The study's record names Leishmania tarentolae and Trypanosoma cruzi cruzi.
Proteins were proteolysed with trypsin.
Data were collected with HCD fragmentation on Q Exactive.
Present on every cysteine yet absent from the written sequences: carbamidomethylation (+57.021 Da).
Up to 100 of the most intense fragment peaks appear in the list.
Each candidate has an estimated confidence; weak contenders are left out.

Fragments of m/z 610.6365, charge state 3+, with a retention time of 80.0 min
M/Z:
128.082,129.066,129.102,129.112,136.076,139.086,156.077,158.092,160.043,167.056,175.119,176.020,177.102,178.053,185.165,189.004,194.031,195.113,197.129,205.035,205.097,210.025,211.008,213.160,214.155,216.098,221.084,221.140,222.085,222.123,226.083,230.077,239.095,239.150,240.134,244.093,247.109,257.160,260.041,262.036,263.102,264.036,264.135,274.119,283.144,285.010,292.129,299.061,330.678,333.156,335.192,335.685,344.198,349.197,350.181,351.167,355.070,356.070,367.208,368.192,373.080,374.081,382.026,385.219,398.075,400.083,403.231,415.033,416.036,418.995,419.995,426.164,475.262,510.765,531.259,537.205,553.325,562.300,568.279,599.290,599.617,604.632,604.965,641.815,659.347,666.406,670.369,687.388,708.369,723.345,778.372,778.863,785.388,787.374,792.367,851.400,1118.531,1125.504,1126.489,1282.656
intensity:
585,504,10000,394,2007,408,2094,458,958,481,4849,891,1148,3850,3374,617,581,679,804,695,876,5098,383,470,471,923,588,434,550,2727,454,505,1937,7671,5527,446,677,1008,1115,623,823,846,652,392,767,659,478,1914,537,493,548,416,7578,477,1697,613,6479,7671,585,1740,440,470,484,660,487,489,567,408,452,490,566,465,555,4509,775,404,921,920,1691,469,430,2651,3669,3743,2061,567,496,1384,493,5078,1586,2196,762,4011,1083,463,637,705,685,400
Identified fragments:
175.12: y1
403.23: y3
687.39: y5
344.20: y5^2+
510.77: y8^2+
568.28: y9^2+
641.82: y10^2+
723.35: y11^2+
787.37: y12^2+
257.16: b2
385.22: b3
158.09: y1-NH3
670.37: y5-NH3
335.19: y5-H2O^2+
335.69: y5-NH3^2+
785.39: y6-NH3
1118.53: y9-NH3
778.37: y12-H2O^2+
778.86: y12-NH3^2+
239.15: b2-H2O
240.13: b2-NH3
367.21: b3-H2O
368.19: b3-NH3
531.26: b4-NH3
792.37: b6-H2O
1125.50: b9-H2O
1126.49: b9-NH3
604.63: p-H2O^3+
604.97: p-NH3^3+
216.10: int(DQ-CO)
244.09: int(DQ)
263.10: int(FD)
264.14: int(QY-CO)
292.13: int(QY)
426.16: int(YFD)
129.11: immonium R
136.08: immonium Y
Best match: QKQYFDAFDQRVER (confident)
PTMs: none; Molecular formula: C81H120N24O25; Error: +1.1 ppm; Matched intensity: 48%; Cleavages seen: 8 of 13; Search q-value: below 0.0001; Protein's organism: Leishmania tarentolae; Order not fixed by the main ion series: Q1-K2, A7-D9, Q10-R11, V12-E13